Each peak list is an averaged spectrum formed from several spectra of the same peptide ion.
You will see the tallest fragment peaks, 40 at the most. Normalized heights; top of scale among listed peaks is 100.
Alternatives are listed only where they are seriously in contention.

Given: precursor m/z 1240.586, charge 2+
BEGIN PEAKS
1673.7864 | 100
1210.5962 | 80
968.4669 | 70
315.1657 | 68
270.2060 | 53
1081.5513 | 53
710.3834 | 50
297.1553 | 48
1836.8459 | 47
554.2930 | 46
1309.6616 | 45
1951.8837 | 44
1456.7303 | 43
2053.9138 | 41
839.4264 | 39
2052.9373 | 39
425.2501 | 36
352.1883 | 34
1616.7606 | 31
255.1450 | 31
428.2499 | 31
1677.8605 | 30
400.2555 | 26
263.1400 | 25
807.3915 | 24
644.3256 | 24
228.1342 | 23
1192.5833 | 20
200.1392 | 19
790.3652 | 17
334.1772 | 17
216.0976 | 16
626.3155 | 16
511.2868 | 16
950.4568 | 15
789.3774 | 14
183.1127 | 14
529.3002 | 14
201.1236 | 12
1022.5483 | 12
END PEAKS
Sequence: VTNLTDYGC[Carbamidomethyl]FVEIEEGVEGLVH
Posterior probability: 99%
Molecular formula: C109H166N26O38S
Protein match: Small ribosomal subunit protein bS1 (rpsA, P0AG67)
Location: 284-305
Peak labels: 1673.7864 [y15], 1210.5962 [y11], 968.4669 [y9], 315.1657 [b3], 1081.5513 [y10], 710.3834 [y7], 297.1553 [b3-H2O], 1836.8459 [y16], 554.2930 [y5], 1309.6616 [y12], 1951.8837 [y17], 1456.7303 [y13], 2053.9138 [y18 isotope], 839.4264 [y8], 2052.9373 [y18], 425.2501 [y4], 1616.7606 [y14], 255.1450 [y2], 428.2499 [b4], 400.2555 [a4], 807.3915 [b7], 644.3256 [b6], 228.1342 [int(NL)], 1192.5833 [y11-H2O], 200.1392 [int(NL-CO)], 790.3652 [b7-NH3], 216.0976 [int(TN)], 626.3155 [b6-H2O], 511.2868 [b5-H2O], 950.4568 [y9-H2O], 789.3774 [b7-H2O], 183.1127 [b2-H2O], 529.3002 [b5], 201.1236 [b2]

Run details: The sample analysed here came from Escherichia coli. Fragmented by HCD.